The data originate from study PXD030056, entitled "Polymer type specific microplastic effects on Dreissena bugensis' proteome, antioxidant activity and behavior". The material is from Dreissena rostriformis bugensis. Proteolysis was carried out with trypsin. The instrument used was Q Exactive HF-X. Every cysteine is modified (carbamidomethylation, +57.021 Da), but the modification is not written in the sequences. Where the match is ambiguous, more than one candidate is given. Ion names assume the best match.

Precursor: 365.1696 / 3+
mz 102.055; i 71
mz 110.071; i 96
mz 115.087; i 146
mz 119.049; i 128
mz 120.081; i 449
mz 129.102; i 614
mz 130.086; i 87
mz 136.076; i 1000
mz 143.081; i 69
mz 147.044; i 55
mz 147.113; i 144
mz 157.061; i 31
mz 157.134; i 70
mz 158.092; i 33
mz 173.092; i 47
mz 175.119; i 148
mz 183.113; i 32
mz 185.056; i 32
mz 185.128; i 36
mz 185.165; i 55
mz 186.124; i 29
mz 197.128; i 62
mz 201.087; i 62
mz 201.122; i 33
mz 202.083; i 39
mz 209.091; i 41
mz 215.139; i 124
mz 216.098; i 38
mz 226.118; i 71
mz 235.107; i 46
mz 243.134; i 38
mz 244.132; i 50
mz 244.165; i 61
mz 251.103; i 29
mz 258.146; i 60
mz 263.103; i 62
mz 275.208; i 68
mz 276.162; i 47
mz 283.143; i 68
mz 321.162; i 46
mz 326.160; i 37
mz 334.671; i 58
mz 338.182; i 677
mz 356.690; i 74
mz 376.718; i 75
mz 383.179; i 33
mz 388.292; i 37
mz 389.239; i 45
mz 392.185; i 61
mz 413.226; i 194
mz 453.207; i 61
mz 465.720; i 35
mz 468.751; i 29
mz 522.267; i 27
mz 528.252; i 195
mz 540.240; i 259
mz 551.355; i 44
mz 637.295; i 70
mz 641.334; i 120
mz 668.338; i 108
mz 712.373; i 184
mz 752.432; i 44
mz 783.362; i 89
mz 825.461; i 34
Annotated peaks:
mz,ion
120.08,imm(F)
136.08,imm(Y)
158.09,y1-17
175.12,y1
235.11,internal FD-28
251.10,internal SY
263.10,internal FD
283.14,a2
326.16,y5-17(2+)
334.67,y5(2+)
338.18,y2
383.18,y6-18(2+)
392.19,y6(2+)
465.72,y7(2+)
540.24,y4
668.34,y5
783.36,y6
Possible sequences:
1. YFDKDSYR | probable, 95%
Molecular formula: C50H68N12O16
Bonds covered: 6 of 7
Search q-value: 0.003
Source protein: Phytanoyl-CoA dioxygenase family protein (DPMN_008067, A0A9D4MYI4)
Order not shown by the fragments: D5-S6